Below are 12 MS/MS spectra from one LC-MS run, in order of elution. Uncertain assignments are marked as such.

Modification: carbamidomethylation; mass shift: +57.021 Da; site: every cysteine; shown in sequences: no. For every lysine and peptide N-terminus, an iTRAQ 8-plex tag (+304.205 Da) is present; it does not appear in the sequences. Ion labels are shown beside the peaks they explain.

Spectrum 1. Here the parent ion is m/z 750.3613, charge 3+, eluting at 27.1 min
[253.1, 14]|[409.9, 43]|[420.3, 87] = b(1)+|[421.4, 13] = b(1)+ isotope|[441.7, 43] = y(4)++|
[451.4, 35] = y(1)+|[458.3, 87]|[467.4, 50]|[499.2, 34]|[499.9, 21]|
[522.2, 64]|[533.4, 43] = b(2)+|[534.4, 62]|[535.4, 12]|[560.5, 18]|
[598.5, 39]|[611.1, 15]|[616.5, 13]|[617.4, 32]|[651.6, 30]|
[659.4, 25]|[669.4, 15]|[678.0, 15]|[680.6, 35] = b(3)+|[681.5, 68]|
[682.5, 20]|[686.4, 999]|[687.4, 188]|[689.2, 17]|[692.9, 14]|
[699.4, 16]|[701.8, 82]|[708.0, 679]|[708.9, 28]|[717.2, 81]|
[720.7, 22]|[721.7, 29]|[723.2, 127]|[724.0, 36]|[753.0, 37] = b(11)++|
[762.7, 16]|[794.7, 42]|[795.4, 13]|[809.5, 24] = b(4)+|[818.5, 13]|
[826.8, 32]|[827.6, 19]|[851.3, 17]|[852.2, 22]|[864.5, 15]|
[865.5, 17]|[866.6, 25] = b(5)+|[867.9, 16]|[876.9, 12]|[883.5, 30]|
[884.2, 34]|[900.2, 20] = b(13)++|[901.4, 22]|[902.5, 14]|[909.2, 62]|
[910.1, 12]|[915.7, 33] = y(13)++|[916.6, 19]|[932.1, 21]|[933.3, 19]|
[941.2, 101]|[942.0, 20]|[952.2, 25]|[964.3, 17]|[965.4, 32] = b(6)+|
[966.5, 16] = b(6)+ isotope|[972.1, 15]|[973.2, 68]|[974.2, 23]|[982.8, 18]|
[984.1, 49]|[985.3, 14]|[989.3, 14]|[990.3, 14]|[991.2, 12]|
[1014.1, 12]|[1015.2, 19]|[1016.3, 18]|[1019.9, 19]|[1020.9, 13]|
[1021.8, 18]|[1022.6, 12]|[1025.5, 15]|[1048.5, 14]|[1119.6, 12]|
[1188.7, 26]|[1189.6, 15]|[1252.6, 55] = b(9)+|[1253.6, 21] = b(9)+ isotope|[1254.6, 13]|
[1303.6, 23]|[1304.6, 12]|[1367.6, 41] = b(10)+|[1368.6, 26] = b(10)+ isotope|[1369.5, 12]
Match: DIM[Oxidation]EGVTADDHMM[Dioxidation]K (speculative) / DIM[Oxidation]EGVTADDHM[Dioxidation]MK (speculative)
The fragments leave the site open.

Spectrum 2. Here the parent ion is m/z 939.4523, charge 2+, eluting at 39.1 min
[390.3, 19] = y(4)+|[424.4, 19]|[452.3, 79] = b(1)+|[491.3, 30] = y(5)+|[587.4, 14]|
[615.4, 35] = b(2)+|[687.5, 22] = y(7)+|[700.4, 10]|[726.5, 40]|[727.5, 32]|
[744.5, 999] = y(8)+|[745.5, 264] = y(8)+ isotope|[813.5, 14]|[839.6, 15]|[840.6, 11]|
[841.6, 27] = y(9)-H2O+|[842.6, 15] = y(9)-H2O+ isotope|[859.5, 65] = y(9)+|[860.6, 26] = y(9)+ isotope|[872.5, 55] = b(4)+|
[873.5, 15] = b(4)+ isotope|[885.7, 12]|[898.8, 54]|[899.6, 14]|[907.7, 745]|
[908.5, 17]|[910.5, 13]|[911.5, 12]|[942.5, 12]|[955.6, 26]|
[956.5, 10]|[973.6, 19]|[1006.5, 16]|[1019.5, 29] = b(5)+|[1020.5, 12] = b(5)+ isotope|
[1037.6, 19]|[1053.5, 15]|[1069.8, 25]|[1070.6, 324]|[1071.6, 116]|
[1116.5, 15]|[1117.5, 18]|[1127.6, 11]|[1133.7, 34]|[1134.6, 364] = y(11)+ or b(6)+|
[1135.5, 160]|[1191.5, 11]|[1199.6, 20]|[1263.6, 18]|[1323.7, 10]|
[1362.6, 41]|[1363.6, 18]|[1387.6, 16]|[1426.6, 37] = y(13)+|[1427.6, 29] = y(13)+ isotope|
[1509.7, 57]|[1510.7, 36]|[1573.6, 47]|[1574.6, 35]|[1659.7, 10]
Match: FYEQM[Oxidation]N[Deamidated]GPVTAGSR (fair)

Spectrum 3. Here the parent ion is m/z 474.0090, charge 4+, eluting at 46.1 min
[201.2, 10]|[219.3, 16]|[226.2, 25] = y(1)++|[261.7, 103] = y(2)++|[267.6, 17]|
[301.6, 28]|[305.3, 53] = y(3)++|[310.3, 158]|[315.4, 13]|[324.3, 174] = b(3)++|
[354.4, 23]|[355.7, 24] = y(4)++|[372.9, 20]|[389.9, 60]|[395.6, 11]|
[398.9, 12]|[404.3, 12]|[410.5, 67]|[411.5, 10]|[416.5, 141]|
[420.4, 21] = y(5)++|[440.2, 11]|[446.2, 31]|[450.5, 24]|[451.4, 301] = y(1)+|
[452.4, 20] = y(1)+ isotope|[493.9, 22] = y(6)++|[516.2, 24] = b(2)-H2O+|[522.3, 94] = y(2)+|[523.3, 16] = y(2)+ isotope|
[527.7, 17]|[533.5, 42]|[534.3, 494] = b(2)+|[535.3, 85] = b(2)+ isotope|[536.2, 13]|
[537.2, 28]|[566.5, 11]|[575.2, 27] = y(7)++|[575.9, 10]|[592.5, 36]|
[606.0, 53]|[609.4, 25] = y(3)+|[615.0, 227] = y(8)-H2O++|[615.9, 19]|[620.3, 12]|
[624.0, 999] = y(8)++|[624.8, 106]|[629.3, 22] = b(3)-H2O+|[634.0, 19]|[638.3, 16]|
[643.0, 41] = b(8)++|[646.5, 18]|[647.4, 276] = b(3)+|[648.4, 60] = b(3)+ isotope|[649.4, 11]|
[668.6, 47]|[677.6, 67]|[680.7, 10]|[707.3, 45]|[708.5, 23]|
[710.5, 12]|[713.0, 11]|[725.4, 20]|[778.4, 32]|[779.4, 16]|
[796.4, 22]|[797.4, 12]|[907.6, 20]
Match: NN[Deamidated]IPYFETSAK (tentative) / N[Deamidated]NIPYFETSAK (tentative)
The fragments leave the site open.

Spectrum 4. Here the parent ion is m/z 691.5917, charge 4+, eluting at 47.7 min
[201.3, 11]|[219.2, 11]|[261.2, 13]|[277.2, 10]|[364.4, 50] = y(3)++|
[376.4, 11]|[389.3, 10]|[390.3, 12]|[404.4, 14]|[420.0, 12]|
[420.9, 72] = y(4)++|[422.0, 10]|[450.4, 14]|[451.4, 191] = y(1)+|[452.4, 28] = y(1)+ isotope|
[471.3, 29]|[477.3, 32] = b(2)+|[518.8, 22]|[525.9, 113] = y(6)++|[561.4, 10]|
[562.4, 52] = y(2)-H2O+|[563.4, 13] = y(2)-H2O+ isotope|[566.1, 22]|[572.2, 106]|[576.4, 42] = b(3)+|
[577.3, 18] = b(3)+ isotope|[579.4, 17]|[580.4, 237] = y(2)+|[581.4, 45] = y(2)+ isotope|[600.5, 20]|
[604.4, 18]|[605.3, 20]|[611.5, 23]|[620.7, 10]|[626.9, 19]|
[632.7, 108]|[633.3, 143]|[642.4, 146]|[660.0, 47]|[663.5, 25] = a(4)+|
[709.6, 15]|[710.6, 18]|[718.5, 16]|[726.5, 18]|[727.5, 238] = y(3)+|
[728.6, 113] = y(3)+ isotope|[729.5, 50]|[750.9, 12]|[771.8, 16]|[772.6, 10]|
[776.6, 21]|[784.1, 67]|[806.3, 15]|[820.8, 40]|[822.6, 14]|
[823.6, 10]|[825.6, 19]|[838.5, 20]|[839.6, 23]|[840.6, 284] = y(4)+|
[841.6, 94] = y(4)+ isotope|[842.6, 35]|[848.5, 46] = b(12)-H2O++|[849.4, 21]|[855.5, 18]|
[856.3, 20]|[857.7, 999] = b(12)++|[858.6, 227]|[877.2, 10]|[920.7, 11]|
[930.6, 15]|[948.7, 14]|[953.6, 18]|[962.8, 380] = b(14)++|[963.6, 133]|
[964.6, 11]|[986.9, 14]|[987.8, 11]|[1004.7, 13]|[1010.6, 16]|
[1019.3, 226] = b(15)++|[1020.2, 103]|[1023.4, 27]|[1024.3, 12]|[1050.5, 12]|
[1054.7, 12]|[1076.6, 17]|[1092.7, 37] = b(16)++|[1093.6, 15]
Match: GDVDM[Dioxidation]SEVEHFMPILM[Oxidation]EK (tentative) / GDVDMSEVEHFM[Dioxidation]PILM[Oxidation]EK (speculative)
The fragments leave the site open.

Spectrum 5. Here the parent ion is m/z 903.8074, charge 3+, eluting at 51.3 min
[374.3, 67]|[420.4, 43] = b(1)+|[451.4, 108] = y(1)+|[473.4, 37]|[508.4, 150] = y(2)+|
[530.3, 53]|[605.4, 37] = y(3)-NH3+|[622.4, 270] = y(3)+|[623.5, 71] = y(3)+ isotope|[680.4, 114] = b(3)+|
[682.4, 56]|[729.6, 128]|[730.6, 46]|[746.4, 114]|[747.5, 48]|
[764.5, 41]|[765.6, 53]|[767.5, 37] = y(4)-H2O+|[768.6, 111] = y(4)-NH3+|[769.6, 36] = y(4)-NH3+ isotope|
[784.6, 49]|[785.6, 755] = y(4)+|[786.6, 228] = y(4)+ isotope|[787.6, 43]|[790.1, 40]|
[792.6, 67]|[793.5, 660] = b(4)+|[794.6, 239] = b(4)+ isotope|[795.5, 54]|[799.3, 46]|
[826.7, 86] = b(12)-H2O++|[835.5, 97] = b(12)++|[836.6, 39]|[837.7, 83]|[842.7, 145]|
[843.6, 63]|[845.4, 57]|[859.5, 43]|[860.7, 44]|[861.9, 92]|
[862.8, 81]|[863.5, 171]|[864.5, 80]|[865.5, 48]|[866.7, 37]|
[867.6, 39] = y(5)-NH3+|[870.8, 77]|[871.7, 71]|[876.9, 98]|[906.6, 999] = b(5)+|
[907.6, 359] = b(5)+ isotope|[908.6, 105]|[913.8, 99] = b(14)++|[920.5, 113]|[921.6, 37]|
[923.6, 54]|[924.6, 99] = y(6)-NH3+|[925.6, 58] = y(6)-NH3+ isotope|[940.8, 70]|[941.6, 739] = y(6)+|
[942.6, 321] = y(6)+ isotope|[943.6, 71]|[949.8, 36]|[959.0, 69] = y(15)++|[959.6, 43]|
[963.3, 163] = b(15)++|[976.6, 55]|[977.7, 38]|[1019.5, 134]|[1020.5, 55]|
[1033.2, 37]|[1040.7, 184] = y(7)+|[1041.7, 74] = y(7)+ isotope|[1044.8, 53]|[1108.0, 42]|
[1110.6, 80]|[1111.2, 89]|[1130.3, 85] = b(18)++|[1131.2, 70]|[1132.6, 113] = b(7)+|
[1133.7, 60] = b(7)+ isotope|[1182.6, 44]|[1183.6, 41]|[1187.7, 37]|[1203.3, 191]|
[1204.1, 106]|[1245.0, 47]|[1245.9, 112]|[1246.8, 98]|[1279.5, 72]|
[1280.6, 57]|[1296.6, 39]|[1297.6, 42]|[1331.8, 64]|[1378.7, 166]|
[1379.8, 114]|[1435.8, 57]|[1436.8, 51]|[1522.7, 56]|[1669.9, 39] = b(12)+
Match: DM[Oxidation]IILPEM[Dioxidation]VGSMVGVYNGK (fair) / DM[Dioxidation]IILPEMVGSM[Oxidation]VGVYNGK (speculative) / DMIILPEM[Dioxidation]VGSM[Oxidation]VGVYNGK (speculative)
The fragments leave the site open.

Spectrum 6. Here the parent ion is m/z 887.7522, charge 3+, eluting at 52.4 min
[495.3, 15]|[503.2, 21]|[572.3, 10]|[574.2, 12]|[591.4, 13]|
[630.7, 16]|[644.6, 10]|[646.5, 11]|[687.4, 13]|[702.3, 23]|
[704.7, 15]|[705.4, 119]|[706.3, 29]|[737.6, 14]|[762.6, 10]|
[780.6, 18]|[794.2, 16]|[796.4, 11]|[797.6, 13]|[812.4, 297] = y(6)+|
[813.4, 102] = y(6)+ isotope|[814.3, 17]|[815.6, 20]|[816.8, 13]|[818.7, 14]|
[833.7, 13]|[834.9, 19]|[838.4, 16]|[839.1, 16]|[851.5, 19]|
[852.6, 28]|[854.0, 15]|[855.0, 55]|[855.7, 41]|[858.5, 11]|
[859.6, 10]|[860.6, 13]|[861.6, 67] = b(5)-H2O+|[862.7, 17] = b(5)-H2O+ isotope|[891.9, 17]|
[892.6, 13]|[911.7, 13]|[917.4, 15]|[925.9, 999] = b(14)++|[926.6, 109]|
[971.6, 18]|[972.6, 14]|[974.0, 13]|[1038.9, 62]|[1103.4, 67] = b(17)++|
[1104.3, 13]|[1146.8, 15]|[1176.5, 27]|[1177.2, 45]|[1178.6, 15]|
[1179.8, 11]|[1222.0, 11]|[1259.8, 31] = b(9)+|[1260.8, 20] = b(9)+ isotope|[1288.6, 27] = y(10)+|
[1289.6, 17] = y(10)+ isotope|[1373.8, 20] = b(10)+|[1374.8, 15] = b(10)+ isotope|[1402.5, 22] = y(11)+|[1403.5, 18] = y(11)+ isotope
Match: LQM[Oxidation]SVPGILNPHEIPEEM[Dioxidation]CD (speculative)

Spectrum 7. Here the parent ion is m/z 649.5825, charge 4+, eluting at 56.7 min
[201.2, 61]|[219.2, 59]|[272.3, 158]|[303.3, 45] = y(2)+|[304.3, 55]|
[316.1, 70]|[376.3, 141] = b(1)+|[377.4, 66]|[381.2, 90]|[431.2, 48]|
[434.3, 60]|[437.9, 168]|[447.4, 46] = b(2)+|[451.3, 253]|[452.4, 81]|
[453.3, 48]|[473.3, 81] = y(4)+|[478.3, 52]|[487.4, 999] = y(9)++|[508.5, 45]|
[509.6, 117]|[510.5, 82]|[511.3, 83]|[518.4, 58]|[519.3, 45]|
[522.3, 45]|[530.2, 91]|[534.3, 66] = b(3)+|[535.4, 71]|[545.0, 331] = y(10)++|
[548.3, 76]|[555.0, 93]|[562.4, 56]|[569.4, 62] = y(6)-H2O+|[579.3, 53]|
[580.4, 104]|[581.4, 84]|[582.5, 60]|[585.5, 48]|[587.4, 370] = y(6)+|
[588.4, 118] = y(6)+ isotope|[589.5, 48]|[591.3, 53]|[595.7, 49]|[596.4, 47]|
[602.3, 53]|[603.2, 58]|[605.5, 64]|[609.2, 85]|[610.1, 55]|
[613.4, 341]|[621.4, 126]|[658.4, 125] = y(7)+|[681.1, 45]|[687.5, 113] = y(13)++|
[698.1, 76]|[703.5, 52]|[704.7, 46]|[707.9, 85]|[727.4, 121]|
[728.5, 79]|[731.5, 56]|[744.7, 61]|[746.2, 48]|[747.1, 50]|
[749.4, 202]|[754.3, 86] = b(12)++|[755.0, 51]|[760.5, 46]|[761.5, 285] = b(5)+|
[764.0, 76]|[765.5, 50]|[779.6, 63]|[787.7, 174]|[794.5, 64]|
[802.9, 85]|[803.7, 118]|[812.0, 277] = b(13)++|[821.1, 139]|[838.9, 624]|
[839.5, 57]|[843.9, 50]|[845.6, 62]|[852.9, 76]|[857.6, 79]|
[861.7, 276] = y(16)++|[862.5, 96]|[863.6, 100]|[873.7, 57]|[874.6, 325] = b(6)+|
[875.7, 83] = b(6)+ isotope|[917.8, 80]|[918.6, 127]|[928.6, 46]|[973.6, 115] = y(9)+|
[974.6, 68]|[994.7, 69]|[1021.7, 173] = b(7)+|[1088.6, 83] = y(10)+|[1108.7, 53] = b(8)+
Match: AASNIIFSNGDLDPW[Dioxidation]AGGGIQR (good)
Monoisotopic mass: 2594.3032 Da
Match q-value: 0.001
Order not shown by the fragments: N4-I5, G10-L12, P14-W15, G19-I20, Q21-R22

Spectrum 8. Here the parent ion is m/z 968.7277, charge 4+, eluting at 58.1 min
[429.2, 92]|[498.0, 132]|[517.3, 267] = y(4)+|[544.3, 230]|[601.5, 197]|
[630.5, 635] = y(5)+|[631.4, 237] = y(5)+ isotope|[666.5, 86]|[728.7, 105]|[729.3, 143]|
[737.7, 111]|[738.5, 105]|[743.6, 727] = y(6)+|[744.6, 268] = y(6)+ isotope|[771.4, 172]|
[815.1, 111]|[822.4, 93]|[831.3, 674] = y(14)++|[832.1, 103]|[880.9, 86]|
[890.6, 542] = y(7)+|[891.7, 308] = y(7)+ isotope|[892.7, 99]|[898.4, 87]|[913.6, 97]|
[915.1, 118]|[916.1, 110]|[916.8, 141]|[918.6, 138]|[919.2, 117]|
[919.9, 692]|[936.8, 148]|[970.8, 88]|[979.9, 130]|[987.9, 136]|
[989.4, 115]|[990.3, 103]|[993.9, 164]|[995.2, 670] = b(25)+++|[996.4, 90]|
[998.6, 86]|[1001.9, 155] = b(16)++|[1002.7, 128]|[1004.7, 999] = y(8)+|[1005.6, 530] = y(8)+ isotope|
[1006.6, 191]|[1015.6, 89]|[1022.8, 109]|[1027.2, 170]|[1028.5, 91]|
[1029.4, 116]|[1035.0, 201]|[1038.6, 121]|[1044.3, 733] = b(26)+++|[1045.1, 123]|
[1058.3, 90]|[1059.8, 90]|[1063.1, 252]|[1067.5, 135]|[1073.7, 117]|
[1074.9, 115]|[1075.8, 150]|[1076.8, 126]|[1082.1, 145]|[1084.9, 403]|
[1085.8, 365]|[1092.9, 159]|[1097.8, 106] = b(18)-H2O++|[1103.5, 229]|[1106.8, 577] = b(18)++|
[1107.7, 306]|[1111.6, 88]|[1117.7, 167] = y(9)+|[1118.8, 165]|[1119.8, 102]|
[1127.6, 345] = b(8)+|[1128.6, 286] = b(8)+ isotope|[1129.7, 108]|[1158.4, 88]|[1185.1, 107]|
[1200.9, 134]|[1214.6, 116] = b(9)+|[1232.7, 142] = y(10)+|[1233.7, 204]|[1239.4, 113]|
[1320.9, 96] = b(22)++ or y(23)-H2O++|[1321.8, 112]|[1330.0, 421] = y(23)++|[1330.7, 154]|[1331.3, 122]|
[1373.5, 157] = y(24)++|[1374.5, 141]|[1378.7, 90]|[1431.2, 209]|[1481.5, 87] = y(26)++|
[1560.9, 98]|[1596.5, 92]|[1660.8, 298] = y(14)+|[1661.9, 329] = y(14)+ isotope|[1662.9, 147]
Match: M[Dioxidation]TIAGTTDSPTDVTHHPIPSEDDINFILNEVR (speculative)

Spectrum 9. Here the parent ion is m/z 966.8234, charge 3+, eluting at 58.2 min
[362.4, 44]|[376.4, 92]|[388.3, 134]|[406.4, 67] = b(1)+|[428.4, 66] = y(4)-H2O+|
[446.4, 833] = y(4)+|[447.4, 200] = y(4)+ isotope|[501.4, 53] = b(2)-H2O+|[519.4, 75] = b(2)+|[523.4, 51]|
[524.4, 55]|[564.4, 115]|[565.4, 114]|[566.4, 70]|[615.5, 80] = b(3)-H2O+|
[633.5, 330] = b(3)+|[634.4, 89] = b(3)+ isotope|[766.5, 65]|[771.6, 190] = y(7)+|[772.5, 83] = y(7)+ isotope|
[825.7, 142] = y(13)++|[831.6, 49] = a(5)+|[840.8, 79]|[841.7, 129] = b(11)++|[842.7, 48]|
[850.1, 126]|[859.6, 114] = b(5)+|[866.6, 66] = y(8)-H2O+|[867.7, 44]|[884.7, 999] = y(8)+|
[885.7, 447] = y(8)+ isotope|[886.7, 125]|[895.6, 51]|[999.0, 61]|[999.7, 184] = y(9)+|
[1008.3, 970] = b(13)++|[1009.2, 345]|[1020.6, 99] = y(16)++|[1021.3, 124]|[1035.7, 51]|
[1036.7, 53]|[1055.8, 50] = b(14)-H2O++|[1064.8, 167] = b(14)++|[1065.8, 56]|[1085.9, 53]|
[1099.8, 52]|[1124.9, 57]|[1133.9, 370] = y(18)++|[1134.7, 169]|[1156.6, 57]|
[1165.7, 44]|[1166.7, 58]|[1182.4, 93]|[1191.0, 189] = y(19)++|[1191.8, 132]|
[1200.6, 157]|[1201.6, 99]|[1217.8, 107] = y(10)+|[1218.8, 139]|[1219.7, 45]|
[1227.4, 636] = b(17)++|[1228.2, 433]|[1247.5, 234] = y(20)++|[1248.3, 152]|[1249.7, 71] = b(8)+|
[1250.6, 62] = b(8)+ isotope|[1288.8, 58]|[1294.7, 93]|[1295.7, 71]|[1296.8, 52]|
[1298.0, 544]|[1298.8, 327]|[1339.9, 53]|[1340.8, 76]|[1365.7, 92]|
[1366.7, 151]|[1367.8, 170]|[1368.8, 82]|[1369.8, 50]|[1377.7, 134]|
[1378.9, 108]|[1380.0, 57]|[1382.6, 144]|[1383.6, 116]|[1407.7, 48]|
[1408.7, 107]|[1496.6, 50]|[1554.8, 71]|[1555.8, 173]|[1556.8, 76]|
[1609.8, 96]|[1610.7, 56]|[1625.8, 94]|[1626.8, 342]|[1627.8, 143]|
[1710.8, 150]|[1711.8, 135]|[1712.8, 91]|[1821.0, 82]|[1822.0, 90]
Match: TLNPEFNERFEW[Dioxidation]DLPLDGTLR (good)
Monoisotopic mass: 2897.4502 Da
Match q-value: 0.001
Order not shown by the fragments: P4-E5, F6-E8, R9-E11, P15-D17, G18-R21

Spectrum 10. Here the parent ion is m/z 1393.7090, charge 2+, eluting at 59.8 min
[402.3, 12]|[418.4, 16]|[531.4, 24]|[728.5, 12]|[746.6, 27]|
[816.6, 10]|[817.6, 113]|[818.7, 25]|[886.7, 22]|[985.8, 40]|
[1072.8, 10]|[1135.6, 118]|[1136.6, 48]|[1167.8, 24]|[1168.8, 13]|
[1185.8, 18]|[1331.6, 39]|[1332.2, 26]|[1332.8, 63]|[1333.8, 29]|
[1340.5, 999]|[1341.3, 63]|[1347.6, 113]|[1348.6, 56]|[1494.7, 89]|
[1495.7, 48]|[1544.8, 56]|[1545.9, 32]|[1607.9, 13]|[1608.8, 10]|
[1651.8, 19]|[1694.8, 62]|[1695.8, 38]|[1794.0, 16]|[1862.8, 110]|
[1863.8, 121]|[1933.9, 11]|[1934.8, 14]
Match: not identified

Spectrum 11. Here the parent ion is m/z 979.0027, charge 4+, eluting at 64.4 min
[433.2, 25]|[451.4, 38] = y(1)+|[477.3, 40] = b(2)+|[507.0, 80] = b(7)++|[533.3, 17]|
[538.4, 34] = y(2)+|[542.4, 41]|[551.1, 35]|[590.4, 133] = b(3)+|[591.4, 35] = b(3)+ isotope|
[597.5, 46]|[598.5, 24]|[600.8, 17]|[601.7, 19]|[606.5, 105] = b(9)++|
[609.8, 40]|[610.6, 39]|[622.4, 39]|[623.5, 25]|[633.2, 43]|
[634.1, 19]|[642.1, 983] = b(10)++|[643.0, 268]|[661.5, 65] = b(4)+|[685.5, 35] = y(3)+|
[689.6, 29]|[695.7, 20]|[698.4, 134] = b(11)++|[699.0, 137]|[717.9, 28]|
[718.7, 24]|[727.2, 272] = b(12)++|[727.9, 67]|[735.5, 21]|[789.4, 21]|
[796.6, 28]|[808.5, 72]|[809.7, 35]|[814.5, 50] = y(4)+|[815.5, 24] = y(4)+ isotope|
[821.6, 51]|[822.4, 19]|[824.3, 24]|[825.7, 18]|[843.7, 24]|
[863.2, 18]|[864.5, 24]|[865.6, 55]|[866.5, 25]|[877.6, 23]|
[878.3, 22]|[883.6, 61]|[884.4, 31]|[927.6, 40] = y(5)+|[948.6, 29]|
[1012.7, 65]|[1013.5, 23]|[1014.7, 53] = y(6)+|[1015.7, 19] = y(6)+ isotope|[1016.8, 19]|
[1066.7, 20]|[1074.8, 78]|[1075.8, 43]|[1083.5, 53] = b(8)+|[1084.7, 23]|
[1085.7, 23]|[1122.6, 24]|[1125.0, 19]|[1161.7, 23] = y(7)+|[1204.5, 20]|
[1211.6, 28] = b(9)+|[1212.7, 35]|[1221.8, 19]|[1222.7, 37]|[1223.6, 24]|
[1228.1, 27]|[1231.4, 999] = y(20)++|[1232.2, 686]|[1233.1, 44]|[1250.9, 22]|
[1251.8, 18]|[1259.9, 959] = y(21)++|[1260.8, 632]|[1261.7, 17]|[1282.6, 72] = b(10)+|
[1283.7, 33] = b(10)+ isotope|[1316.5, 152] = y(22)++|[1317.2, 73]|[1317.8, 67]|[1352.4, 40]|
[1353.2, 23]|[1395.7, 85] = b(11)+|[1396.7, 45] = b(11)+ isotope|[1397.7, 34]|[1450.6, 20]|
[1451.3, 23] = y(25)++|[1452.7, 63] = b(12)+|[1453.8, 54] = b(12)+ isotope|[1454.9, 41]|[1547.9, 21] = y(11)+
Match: TAIAM[Dioxidation]GMAQALGPDTPFTAIAGSEIFSLEM[Oxidation]SK (fair) / TAIAMGM[Dioxidation]AQALGPDTPFTAIAGSEIFSLEM[Oxidation]SK (speculative)
The fragments leave the site open.

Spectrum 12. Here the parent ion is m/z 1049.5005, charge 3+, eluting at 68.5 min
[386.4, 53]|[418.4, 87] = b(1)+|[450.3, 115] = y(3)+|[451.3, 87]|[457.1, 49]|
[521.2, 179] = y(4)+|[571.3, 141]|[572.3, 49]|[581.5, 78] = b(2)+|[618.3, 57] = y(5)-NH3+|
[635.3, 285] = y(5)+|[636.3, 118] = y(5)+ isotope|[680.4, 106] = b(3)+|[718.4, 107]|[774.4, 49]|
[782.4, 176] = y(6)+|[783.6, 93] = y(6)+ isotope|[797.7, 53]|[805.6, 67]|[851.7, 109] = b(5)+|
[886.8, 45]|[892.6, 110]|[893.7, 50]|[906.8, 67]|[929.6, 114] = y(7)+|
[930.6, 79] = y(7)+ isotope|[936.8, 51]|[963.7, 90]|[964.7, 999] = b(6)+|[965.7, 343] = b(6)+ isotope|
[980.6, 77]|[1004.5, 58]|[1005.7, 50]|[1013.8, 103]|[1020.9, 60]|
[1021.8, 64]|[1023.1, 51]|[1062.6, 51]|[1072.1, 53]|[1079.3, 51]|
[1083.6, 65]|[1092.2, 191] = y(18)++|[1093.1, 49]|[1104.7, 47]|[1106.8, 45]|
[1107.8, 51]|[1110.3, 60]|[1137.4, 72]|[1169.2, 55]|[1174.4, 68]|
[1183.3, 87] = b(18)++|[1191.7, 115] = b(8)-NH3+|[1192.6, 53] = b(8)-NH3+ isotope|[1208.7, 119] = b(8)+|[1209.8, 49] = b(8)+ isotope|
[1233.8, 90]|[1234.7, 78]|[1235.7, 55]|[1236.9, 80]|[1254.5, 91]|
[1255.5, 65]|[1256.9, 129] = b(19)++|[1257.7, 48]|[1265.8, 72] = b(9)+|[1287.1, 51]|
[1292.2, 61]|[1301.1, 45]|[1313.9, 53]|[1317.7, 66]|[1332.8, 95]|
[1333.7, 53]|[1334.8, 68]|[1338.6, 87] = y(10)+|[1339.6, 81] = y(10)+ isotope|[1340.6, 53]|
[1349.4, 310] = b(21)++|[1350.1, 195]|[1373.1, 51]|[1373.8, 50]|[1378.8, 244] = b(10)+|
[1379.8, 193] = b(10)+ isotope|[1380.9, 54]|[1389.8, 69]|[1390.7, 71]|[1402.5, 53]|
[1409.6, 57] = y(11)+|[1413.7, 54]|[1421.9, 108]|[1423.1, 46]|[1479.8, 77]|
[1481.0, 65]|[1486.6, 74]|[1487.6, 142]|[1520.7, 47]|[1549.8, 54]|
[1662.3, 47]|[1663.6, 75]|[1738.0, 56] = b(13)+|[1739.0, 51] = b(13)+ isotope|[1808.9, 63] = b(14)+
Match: LYVGNIPFGITEEAMM[Dioxidation]DFFNAQM[Oxidation]R (tentative) / LYVGNIPFGITEEAM[Dioxidation]MDFFNAQM[Oxidation]R (speculative)
The fragments leave the site open.

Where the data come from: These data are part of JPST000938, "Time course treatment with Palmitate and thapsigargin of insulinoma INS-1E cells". Organism of origin: Rattus rattus. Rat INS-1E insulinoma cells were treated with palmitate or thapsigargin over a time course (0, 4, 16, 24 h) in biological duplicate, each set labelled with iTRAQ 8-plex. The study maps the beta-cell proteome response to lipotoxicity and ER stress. Experimental condition: material: INS-1E insulinoma cells; strain: INS-1E. Peptides were produced with trypsin as the protease. Note that the data were acquired on LTQ Orbitrap Velos with CID fragmentation. Fragment m/z values are accurate only to about 0.5.